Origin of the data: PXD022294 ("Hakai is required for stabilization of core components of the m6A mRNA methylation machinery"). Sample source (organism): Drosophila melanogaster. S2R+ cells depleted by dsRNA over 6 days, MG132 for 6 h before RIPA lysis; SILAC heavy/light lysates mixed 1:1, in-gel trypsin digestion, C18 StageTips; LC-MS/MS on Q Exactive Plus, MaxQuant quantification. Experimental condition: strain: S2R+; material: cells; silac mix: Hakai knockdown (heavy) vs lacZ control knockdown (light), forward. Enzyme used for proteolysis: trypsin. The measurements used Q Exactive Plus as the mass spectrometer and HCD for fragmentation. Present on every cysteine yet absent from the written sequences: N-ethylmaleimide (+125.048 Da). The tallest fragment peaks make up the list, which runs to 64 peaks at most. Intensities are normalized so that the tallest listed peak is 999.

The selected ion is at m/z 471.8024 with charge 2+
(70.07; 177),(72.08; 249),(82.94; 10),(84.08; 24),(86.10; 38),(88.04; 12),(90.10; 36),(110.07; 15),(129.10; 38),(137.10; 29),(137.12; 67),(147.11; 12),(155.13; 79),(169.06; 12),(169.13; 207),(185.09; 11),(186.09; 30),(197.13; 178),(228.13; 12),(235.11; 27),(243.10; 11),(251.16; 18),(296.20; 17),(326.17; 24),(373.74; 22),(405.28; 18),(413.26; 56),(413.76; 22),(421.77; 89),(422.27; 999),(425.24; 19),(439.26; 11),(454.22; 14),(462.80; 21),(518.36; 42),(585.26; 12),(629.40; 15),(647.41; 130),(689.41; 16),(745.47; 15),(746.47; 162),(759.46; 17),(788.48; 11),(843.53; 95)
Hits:
1) VPVEINK[+8.0142]K[+8.0142] (high, 99%)
Mods: a heavy SILAC label on K7 and a heavy SILAC label on K8 | Chemical formula: C30[13C]12H75N7[15N]4O12 | Mass error: +2.3 ppm | Backbone bonds with an ion: 6 of 7 | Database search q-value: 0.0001 | Protein's organism: Drosophila melanogaster | Measured neutral mass: 941.590 Da | Stretches of unproven order: N6-K7
Annotated peaks: 422.27: y(7) 2+ | 72.08: immonium V | 169.13: a(2) | 197.13: b(2) | 70.07: immonium P | 746.47: y(6) | 647.41: y(5) | 843.53: y(7) | 155.13: y(1) | 137.12: y(1)-H2O | 413.26: y(7)-H2O 2+ | 518.36: y(4) | 86.10: immonium L/I | 326.17: PVE internal | 413.76: y(7)-NH3 2+ | 373.74: y(6) 2+ | 462.80: p-H2O 2+ | 425.24: b(4) | 251.16: NK[+8.0142] internal | 405.28: y(3) | 296.20: b(3) | 689.41: PVEINK[+8.0142] internal | 629.40: y(5)-H2O | 228.13: IN internal | 788.48: b(7) | 439.26: PVEI internal